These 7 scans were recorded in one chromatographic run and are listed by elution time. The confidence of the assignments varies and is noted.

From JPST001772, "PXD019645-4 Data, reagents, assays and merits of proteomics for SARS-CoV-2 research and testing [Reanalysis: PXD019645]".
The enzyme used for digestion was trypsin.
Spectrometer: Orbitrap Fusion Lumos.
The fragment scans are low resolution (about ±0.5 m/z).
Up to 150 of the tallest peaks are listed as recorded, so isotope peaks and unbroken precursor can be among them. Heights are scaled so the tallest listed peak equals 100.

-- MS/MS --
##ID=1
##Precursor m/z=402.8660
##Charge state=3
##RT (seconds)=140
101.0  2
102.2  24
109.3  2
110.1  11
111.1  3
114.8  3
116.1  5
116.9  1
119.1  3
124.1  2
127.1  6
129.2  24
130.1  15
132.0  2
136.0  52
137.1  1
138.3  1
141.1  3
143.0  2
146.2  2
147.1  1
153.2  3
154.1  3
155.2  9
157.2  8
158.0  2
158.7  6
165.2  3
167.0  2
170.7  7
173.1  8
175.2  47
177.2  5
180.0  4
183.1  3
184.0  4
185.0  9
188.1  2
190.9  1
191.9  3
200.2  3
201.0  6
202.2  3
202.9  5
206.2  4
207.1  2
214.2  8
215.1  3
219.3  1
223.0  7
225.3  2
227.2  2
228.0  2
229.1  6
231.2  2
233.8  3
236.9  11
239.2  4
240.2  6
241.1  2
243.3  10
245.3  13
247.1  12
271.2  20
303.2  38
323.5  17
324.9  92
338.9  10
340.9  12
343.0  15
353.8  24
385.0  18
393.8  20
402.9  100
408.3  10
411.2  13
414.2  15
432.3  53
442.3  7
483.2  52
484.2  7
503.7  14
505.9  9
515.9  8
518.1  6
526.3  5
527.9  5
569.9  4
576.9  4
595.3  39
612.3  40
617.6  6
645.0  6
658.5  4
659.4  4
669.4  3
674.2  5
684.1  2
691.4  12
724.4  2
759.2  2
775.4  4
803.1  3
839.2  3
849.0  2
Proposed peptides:
- GRGPDEYEKR (prob. 0.99)
PTMs: none | Formula: C50H79N17O18 | Matched intensity: 37%
Annotation: 175.2 [y1 +R]; 303.2 [y2 +K]; 432.3 [y3 +E]; 595.3 [y4 +Y]; 724.4 [y5 +E]; 214.2 [b2 +GR]; 271.2 [b3 +G]; 483.2 [b5 +PD]; 612.3 [b6 +E]; 775.4 [b7 +Y]; 414.2 [y3-H2O]; 353.8 [y5-H2O²⁺]; 411.2 [y6-H2O²⁺]; 136.0 [imm. Y]; 484.2 [b5 M+1]

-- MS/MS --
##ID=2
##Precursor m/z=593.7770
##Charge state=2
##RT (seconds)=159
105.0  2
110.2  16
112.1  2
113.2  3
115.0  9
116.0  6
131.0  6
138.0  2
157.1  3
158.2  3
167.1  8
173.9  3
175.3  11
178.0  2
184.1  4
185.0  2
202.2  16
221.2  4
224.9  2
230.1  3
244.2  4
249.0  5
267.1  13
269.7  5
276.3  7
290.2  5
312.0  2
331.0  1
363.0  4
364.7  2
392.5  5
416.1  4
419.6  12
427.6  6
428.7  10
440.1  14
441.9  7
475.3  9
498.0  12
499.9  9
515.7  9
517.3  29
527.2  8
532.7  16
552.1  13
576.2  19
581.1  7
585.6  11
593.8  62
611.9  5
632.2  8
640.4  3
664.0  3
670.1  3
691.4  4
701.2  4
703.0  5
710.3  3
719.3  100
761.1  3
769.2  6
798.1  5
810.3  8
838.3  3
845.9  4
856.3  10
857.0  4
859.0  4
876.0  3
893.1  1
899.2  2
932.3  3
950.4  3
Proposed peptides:
- SNEHSDQLTR (prob. 0.99)
PTMs: none | Formula: C46H75N17O20 | Matched intensity: 41%
Annotation: 175.3 [y1 +R]; 276.3 [y2 +T]; 517.3 [y4 +QL]; 632.2 [y5 +D]; 719.3 [y6 +S]; 856.3 [y7 +H]; 428.7 [y7²⁺]; 202.2 [b2 +SN]; 157.1 [y1-H2O]; 158.2 [y1-NH3]; 184.1 [b2-H2O]; 440.1 [a4]; 527.2 [a5]; 585.6 [p-NH3²⁺]; 110.2 [imm. H]

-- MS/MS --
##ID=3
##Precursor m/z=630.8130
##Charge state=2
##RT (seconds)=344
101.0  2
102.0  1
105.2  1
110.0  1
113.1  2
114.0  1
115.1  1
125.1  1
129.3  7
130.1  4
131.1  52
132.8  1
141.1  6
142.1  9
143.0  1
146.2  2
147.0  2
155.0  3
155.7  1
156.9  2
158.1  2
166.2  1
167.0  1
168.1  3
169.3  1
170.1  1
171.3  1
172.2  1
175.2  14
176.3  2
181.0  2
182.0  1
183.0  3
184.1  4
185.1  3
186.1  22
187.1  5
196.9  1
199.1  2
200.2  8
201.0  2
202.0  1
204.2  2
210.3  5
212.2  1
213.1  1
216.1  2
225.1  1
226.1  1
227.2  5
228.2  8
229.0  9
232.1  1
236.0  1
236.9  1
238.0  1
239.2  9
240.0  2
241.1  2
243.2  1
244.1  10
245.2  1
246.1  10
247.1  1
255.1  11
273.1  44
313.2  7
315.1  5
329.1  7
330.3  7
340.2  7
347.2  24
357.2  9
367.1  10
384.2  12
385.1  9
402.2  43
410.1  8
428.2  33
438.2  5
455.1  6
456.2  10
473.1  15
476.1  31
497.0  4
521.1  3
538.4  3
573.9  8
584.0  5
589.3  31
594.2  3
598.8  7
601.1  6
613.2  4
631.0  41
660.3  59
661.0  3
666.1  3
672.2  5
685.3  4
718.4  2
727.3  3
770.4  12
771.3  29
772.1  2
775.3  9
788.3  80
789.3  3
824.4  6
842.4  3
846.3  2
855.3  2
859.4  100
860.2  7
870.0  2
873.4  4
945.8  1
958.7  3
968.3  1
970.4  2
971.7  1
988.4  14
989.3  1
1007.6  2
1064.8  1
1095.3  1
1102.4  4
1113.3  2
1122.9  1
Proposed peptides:
- ESGKSSPDANLR (prob. 0.70)
Annotation: 175.2 [y1 +R]; 685.3 [y6]; 859.4 [y8 +SS]; 788.3 [b8]; 158.1 [y1-NH3]; 456.2 [y4-NH3]; 199.1 [b2-H2O]; 770.4 [b8-H2O]; 771.3 [b8-NH3]; 246.1 [a3]; 384.2 [b4-H2O or y3-H2O]; 402.2 [b4 or y3]; 772.1 [b8-NH3 M+1]; 789.3 [b8 M+1]; 860.2 [y8 M+1]

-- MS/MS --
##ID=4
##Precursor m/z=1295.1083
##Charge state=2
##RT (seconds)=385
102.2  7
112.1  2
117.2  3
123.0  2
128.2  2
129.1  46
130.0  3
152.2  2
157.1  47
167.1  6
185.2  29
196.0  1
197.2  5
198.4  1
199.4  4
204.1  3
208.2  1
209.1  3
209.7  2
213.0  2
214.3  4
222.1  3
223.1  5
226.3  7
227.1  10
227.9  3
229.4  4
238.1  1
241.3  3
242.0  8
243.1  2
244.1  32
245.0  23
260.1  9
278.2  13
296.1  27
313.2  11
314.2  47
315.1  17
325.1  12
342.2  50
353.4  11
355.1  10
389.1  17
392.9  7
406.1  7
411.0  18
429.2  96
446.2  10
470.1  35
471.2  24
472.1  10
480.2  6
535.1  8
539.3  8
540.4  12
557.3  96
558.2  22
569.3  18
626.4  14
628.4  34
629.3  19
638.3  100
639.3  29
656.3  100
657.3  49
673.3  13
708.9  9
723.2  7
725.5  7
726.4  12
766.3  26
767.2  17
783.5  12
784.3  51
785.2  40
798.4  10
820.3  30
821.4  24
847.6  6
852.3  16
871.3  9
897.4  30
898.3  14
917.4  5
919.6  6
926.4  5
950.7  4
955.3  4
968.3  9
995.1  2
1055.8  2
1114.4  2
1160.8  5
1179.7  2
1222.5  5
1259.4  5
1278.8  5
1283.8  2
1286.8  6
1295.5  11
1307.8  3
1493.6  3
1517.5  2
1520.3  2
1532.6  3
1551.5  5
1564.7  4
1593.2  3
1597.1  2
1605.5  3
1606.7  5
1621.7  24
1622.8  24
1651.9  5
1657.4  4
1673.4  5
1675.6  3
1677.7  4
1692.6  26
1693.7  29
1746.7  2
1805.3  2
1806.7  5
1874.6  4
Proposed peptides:
- SPEDKVQIAANEETQEREEQMK (prob. 0.99)
PTMs: none | Formula: C105H173N31O43S | Matched intensity: 57%
Annotation: 278.2 [y2 +MK]; 406.1 [y3 +Q]; 535.1 [y4 +E]; 820.3 [y6 +RE]; 1621.7 [y13]; 1692.6 [y14 +A]; 185.2 [b2 +SP]; 314.2 [b3 +E]; 429.2 [b4 +D]; 557.3 [b5 +K]; 656.3 [b6 +V]; 784.3 [b7 +Q]; 897.4 [b8 +I]; 968.3 [b9 +A]; 129.1 [y1-H2O]; 260.1 [y2-H2O]; 389.1 [y3-NH3]; 1532.6 [y12-H2O]; 167.1 [b2-H2O]; 296.1 [b3-H2O]; 411.0 [b4-H2O]; 539.3 [b5-H2O]; 638.3 [b6-H2O]; 766.3 [b7-H2O]; 157.1 [a2]; 628.4 [a6]; 558.2 [b5 M+1]; 657.3 [b6 M+1]; 898.3 [b8 M+1]; 1693.7 [y14 M+1]

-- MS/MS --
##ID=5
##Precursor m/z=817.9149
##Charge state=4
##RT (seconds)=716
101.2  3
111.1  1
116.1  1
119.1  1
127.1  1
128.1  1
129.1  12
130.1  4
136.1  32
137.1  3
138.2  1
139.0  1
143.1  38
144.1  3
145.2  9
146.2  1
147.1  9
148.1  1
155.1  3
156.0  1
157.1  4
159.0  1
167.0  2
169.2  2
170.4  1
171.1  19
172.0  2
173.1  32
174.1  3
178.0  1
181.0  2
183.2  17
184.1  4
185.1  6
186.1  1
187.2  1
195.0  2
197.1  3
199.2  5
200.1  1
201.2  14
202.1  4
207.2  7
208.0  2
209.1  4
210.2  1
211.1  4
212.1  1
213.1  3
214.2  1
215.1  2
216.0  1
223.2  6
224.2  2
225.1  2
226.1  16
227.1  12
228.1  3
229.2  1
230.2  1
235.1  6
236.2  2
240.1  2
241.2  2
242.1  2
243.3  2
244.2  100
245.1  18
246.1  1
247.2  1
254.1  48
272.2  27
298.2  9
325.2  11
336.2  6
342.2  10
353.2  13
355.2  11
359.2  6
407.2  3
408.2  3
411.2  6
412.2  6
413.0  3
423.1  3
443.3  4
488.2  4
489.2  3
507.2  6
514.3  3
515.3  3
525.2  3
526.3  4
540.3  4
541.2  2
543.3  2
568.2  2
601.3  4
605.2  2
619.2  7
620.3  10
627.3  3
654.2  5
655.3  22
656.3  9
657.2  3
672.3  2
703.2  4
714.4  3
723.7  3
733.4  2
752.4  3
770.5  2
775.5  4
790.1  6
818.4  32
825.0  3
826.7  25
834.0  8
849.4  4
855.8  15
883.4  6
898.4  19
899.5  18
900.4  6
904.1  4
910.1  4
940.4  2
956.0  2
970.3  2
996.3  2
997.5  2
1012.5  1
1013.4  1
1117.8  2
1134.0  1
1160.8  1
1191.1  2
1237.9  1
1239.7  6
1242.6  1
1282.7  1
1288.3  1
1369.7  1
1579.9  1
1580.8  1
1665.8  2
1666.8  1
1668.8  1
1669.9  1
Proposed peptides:
- NEQDNLGEPEYSQVIQINLNSIVPSVSGPK (prob. 0.90)
PTMs: none | Formula: C141H226N38O51 | Matched intensity: 21%
Annotation: 147.1 [y1 +K]; 244.2 [y2 +P]; 770.5 [y8]; 601.3 [b5]; 714.4 [b6 +L]; 129.1 [y1-H2O]; 752.4 [y8-H2O]; 355.2 [b3-NH3]; 226.1 [b2-H2O or y2-H2O]; 136.1 [imm. Y]

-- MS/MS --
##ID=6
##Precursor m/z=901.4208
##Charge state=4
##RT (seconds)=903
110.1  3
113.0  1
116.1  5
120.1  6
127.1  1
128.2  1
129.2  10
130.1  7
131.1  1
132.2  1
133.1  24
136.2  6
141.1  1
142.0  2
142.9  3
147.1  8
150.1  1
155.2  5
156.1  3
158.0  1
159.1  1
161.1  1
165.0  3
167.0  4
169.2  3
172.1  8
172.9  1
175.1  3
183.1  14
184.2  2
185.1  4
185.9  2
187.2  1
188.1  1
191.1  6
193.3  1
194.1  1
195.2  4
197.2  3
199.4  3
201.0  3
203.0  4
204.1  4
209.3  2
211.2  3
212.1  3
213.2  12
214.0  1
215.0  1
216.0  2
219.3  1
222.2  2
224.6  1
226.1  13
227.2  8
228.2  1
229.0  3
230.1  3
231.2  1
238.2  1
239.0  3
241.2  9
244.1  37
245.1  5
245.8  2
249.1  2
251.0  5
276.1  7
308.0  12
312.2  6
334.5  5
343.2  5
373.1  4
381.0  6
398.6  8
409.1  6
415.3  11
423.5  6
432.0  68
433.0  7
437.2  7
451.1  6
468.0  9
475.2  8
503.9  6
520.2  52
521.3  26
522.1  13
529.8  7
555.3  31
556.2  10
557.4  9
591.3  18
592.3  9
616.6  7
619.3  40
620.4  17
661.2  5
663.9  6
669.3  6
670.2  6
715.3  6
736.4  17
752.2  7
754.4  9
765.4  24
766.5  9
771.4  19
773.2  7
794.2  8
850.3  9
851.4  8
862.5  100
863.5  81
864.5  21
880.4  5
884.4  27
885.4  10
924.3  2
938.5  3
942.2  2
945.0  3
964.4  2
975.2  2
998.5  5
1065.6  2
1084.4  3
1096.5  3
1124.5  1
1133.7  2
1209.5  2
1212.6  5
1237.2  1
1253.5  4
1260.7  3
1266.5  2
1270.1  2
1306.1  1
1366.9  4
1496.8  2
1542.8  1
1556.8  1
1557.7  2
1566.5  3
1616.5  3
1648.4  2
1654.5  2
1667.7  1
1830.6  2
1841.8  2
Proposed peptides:
- GNNEDKLLLC[+57.0215]DGC[+57.0215]DDSYHTFC[+57.0215]LIPPLPDVPK (prob. 0.90)
PTMs: carbamidomethylation on C10, carbamidomethylation on C13 and carbamidomethylation on C21 | Formula: C156H240N40O52S3 | Matched intensity: 34%
Annotation: 147.1 [y1 +K]; 244.1 [y2 +P]; 343.2 [y3 +V]; 555.3 [y5 +PD]; 765.4 [y7 +PL]; 862.5 [y8 +P]; 432.0 [y8²⁺]; 415.3 [b4]; 771.4 [b7 +DKL]; 884.4 [b8 +L]; 226.1 [y2-H2O]; 754.4 [b7-NH3]; 172.1 [b2 or y3²⁺]; 110.1 [imm. H]; 120.1 [imm. F]; 136.2 [imm. Y]; 556.2 [y5 M+1]; 766.5 [y7 M+1]; 885.4 [b8 M+1]

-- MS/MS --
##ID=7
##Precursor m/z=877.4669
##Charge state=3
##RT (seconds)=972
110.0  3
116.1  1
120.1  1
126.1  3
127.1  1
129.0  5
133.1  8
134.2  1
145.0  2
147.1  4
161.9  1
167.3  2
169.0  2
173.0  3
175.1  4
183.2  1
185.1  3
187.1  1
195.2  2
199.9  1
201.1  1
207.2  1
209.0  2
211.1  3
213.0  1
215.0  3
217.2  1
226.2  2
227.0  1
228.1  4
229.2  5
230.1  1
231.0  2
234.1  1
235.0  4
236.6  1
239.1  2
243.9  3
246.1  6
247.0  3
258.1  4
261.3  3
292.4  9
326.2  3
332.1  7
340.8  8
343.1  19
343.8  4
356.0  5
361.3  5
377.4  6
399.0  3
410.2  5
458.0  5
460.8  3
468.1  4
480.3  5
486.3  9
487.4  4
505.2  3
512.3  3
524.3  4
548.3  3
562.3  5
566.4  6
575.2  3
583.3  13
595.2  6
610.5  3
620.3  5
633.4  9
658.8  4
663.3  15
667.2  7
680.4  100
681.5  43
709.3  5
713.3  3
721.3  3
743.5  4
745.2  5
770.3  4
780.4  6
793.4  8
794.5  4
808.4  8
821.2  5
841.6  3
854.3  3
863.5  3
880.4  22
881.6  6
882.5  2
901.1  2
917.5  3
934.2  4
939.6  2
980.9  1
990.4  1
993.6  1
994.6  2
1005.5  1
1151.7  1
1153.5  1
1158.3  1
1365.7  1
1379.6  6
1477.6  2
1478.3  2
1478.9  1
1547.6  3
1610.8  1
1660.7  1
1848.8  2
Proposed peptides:
- TDDILLHQDVDLVC[+57.0215]ISIPPPLTR (prob. 0.99)
PTMs: carbamidomethylation on C14 | Formula: C116H192N30O37S | Matched intensity: 51%
Annotation: 175.1 [y1 +R]; 486.3 [y4 +PLT]; 583.3 [y5 +P]; 292.4 [y5²⁺]; 680.4 [y6 +P]; 340.8 [y6²⁺]; 793.4 [y7 +I]; 880.4 [y8 +S]; 1365.7 [y12]; 332.1 [b3 +TDD]; 808.4 [b7]; 633.4 [b11²⁺]; 1477.6 [b13 +LV]; 258.1 [y2-H2O]; 566.4 [y5-NH3]; 663.3 [y6-NH3]; 863.5 [y8-NH3]; 780.4 [a7]; 110.0 [imm. H]; 681.5 [y6 M+1]; 794.5 [y7 M+1]; 881.6 [y8 M+1]